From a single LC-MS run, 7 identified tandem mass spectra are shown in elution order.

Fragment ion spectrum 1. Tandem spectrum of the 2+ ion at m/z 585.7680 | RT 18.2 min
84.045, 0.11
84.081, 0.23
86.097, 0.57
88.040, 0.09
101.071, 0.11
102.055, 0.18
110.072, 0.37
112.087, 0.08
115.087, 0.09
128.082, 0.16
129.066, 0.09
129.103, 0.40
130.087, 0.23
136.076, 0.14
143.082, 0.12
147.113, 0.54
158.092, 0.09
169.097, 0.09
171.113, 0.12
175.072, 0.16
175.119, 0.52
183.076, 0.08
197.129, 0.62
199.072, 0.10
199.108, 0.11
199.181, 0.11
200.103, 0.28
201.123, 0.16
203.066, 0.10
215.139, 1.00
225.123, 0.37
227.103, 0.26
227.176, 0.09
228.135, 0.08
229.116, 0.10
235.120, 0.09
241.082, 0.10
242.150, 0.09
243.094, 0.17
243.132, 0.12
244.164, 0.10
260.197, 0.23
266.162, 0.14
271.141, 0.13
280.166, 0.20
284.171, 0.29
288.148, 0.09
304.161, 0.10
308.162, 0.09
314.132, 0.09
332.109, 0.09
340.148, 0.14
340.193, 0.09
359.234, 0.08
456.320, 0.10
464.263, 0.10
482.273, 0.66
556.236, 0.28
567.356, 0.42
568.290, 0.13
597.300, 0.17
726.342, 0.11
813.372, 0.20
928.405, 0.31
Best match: ELDSEDPTHK, very strong
Fragment ions: 84.045 -> immonium E-H2O | 84.081 -> immonium K-NH3 | 86.097 -> immonium L/I | 88.040 -> immonium D | 102.055 -> a1 | 110.072 -> immonium H | 129.103 -> y1-H2O | 130.087 -> y1-NH3 | 147.113 -> y1 | 171.113 -> internal-PT-CO | 175.072 -> internal-DS-CO | 199.108 -> internal-PT | 203.066 -> internal-DS | 215.139 -> a2 | 225.123 -> b2-H2O | 243.132 -> b2 | 266.162 -> y2-H2O | 284.171 -> y2 | 314.132 -> internal-DPT | 332.109 -> internal-DSE | 340.148 -> b3-H2O | 464.263 -> y4-H2O | 482.273 -> y4 | 597.300 -> y5 | 726.342 -> y6 | 813.372 -> y7 | 928.405 -> y8

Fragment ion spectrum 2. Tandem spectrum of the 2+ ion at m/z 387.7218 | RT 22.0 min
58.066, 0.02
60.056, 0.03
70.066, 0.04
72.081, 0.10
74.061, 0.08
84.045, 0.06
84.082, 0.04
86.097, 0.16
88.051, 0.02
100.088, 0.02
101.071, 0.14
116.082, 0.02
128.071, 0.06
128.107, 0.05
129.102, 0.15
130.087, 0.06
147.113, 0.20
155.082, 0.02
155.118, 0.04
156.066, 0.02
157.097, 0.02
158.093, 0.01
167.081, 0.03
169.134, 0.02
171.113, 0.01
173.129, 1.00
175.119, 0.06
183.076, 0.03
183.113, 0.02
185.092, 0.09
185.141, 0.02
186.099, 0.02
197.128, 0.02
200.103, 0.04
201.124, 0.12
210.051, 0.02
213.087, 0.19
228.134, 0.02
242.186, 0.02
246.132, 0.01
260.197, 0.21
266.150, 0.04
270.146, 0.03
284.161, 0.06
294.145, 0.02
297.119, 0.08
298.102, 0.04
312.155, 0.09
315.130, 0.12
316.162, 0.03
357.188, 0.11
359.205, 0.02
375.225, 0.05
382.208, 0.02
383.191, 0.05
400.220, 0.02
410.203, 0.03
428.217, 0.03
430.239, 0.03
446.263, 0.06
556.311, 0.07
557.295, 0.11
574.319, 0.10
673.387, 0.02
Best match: TVQADIK, very strong
Fragment ions: 72.081 -> immonium V | 74.061 -> a1 | 84.045 -> immonium Q-NH3 | 84.082 -> immonium K-NH3 | 86.097 -> immonium L/I | 101.071 -> immonium Q | 129.102 -> y1-H2O | 130.087 -> y1-NH3 | 147.113 -> y1 | 173.129 -> a2 | 183.113 -> b2-H2O | 200.103 -> internal-QA | 201.124 -> b2 | 228.134 -> internal-VQ | 242.186 -> y2-H2O | 260.197 -> y2 | 312.155 -> b3-NH3 | 315.130 -> internal-QAD | 375.225 -> y3 | 382.208 -> b4-H2O | 383.191 -> b4-NH3 | 400.220 -> b4 | 428.217 -> internal-QADI | 446.263 -> y4 | 556.311 -> y5-H2O | 557.295 -> y5-NH3 | 574.319 -> y5 | 673.387 -> y6

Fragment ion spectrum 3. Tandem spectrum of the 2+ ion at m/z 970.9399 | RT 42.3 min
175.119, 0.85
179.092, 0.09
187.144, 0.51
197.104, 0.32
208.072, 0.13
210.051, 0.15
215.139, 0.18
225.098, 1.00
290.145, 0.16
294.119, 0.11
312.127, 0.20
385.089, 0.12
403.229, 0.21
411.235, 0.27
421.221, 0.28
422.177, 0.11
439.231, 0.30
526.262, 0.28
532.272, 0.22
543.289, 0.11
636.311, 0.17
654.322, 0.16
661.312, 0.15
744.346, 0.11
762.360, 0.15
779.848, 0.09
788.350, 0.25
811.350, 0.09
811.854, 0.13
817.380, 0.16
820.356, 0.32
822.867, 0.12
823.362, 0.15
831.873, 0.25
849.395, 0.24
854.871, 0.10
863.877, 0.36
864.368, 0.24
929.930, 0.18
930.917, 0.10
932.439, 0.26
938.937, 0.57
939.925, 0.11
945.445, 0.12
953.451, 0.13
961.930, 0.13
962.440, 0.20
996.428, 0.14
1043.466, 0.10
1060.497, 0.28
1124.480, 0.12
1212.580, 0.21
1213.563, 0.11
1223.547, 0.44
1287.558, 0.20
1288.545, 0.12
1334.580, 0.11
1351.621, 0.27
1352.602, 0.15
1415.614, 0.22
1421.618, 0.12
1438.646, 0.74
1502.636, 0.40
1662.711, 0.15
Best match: TISHSQYQM(ox)STEEIDR, very strong
Fragment ions: 175.119 -> y1 | 187.144 -> a2 | 197.104 -> internal-SH-CO | 215.139 -> b2 | 225.098 -> internal-SH | 290.145 -> y2 | 403.229 -> y3 | 411.235 -> a4 | 421.221 -> b4-H2O | 439.231 -> b4 | 526.262 -> b5 | 532.272 -> y4 | 636.311 -> b6-H2O | 654.322 -> b6 | 661.312 -> y5 | 744.346 -> y6-H2O | 762.360 -> y6 | 788.350 -> y13-CH4SO²⁺ | 811.350 -> y13-H2O²⁺ | 811.854 -> y13-H2O²⁺+i | 817.380 -> b7 | 820.356 -> y13²⁺ | 831.873 -> y14-CH4SO²⁺ | 849.395 -> y7 | 854.871 -> y14-H2O²⁺ | 863.877 -> y14²⁺ | 938.937 -> precursor-CH4SO²⁺ | 945.445 -> b8 | 961.930 -> precursor-H2O²⁺ | 962.440 -> precursor-H2O²⁺+i | 996.428 -> y8 | 1060.497 -> y9-CH4SO | 1124.480 -> y9 | 1223.547 -> y10-CH4SO | 1287.558 -> y10 | 1351.621 -> y11-CH4SO | 1415.614 -> y11 | 1438.646 -> y12-CH4SO | 1502.636 -> y12

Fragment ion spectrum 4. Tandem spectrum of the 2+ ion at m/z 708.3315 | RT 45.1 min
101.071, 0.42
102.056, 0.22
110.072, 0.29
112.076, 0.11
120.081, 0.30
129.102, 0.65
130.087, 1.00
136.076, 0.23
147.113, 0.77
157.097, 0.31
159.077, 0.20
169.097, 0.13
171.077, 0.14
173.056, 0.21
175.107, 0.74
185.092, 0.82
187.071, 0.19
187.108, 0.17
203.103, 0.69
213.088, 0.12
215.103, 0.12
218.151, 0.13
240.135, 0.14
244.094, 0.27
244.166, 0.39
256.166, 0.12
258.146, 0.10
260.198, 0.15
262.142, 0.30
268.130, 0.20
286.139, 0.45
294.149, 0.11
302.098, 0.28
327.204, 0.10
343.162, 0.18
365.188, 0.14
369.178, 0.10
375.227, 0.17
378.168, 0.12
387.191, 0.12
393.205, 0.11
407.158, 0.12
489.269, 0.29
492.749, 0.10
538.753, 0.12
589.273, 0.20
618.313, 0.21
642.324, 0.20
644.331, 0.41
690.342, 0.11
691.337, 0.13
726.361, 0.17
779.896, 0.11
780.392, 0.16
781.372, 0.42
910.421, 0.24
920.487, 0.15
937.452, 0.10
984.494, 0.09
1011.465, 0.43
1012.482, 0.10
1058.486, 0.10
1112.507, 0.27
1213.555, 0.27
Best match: TTTTTEYENIDK, very strong
Fragment ions: 102.056 -> immonium E | 129.102 -> y1-H2O | 130.087 -> y1-NH3 | 136.076 -> immonium Y | 147.113 -> y1 | 175.107 -> a2 | 185.092 -> b2-H2O | 203.103 -> b2 | 244.094 -> internal-EN | 262.142 -> y2 | 286.139 -> b3-H2O | 343.162 -> internal-NID | 375.227 -> y3 | 387.191 -> b4-H2O | 407.158 -> internal-YEN | 489.269 -> y4 | 618.313 -> y5 | 781.372 -> y6 | 910.421 -> y7 | 1011.465 -> y8 | 1112.507 -> y9 | 1213.555 -> y10

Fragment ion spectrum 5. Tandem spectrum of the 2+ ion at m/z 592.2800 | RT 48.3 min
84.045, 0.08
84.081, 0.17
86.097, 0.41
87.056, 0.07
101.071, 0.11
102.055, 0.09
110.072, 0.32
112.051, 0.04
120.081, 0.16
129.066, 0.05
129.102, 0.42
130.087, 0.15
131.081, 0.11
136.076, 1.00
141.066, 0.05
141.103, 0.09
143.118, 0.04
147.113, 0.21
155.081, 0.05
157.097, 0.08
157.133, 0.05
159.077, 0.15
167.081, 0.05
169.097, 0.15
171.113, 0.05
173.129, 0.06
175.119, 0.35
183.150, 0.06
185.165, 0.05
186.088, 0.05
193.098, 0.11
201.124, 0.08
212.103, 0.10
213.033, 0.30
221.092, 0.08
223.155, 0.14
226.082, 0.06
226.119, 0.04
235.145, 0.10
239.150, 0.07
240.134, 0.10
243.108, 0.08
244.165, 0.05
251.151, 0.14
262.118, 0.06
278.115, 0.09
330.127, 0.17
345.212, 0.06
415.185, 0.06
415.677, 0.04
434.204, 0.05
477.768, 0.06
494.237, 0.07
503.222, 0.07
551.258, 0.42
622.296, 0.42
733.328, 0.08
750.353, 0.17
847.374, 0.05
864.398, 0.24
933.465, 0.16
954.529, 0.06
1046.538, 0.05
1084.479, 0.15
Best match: VGYNQAGGFDR, very strong
Fragment ions: 84.045 -> immonium Q-NH3 | 87.056 -> immonium N | 101.071 -> immonium Q | 120.081 -> immonium F | 129.066 -> internal-AG | 129.102 -> a2 | 136.076 -> immonium Y | 157.097 -> b2 | 175.119 -> y1 | 186.088 -> internal-AGG | 193.098 -> internal-GY-CO | 221.092 -> internal-GY | 243.108 -> internal-NQ | 262.118 -> internal-GGF | 278.115 -> internal-YN | 434.204 -> b4 | 494.237 -> y4 | 551.258 -> y5 | 622.296 -> y6 | 733.328 -> y7-NH3 | 750.353 -> y7 | 847.374 -> y8-NH3 | 864.398 -> y8 | 1084.479 -> y10

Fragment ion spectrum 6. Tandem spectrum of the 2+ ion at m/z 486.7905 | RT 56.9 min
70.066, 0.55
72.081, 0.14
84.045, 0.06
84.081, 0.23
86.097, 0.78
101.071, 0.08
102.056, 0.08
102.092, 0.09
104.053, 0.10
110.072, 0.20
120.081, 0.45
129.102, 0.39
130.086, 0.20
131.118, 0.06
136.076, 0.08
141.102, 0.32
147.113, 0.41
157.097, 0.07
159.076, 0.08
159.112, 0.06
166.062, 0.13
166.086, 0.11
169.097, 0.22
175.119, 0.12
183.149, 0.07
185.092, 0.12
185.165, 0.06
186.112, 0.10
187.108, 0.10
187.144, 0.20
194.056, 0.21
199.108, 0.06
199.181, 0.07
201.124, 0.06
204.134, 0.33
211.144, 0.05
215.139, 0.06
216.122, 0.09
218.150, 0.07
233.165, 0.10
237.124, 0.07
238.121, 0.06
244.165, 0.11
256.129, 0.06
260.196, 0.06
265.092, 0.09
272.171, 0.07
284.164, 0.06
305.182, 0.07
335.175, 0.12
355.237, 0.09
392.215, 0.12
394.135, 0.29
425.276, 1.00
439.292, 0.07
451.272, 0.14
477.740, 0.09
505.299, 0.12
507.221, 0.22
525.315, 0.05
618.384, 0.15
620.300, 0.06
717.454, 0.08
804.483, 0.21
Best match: APSVILSSAK, very strong
Fragment ions: 70.066 -> immonium P | 72.081 -> immonium V | 84.081 -> immonium K-NH3 | 86.097 -> immonium L/I | 129.102 -> y1-H2O | 130.086 -> y1-NH3 | 141.102 -> a2 | 147.113 -> y1 | 169.097 -> b2 | 201.124 -> y2-NH3 | 218.150 -> y2 | 238.121 -> b3-H2O | 256.129 -> b3 | 305.182 -> y3 | 392.215 -> y4 | 451.272 -> y9²⁺ | 505.299 -> y5 | 618.384 -> y6 | 717.454 -> y7 | 804.483 -> y8

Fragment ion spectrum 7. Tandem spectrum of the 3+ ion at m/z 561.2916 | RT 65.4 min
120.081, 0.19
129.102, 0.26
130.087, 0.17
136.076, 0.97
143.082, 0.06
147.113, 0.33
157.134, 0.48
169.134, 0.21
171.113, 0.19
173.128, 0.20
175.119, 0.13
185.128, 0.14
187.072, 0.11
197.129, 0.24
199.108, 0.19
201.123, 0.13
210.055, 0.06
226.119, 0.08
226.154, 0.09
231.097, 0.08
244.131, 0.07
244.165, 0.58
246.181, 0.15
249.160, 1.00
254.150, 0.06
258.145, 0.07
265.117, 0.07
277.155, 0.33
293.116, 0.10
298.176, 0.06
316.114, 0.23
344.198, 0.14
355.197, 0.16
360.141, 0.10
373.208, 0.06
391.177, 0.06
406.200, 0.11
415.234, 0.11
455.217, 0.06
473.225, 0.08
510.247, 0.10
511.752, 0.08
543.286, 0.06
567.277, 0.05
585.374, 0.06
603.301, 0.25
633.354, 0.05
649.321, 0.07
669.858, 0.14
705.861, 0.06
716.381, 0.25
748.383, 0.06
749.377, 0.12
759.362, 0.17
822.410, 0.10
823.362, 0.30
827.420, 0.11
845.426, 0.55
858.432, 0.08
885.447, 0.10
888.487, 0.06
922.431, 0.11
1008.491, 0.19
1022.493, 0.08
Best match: ALSLFQHHDGVTGTAK, strong
Fragment ions: 120.081 -> immonium F | 129.102 -> y1-H2O | 130.087 -> y1-NH3 | 147.113 -> y1 | 157.134 -> a2 | 185.128 -> b2 | 201.123 -> y2-NH3 | 244.165 -> a3 | 254.150 -> b3-H2O | 258.145 -> internal-GVT | 511.752 -> y10²⁺ | 567.277 -> y11-NH3²⁺ | 603.301 -> b11²⁺ | 633.354 -> y7 | 649.321 -> y12²⁺ | 705.861 -> y13²⁺ | 748.383 -> y8 | 749.377 -> y14²⁺ | 885.447 -> y9 | 1022.493 -> y10

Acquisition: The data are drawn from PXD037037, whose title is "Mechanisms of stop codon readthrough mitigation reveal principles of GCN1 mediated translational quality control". Species listed for the study: Caenorhabditis elegans and Homo sapiens. Protein digestion was performed with trypsin. How were the spectra acquired? On Q Exactive HF, using HCD.